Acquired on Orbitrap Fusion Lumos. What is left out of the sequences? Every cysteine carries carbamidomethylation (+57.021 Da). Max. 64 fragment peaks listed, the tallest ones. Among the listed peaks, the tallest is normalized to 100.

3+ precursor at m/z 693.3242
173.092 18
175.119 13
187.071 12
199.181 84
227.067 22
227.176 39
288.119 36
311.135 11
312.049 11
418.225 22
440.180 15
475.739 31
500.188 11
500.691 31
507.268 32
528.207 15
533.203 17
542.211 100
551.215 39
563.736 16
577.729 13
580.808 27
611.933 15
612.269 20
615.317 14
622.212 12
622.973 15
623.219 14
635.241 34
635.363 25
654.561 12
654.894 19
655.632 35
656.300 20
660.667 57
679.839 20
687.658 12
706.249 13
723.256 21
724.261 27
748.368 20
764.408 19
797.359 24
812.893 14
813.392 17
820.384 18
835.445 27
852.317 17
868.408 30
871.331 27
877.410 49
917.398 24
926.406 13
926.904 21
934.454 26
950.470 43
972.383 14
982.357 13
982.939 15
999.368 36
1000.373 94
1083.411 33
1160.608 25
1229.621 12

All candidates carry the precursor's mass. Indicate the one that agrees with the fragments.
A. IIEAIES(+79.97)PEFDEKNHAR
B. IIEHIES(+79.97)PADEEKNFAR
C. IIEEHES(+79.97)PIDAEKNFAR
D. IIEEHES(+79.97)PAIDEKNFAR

Choice C, IIEEHES(+79.97)PIDAEKNFAR. Matching b and y ions: 4 for A, 7 for B, 14 for C and 10 for D.

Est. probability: 99%
Peak labels:
175.119  y_1 +R
507.268  y_4 +NFA
635.363  y_5 +K
764.408  y_6 +E
835.445  y_7 +A
418.225  y_7^2
950.470  y_8 +D
475.739  y_8^2
1160.608  y_10 +PI
580.808  y_10^2
797.359  y_13^2 +HES(+79.97)
926.406  y_15^2 +EE
982.939  y_16^2 +I
655.632  y_16^3
227.176  b_2 +II
1229.621  y_11-H3PO4
615.317  y_11-H3PO4^2
679.839  y_12-H3PO4^2
748.368  y_13-H3PO4^2
812.893  y_14-H3PO4^2
877.410  y_15-H3PO4^2
917.398  y_15-H2O^2
820.384  b_7-H3PO4
199.181  a_2
660.667  prec-H3PO4^3
187.071  DA internal
813.392  y_14-H3PO4^2 M+1
926.904  y_15^2 M+1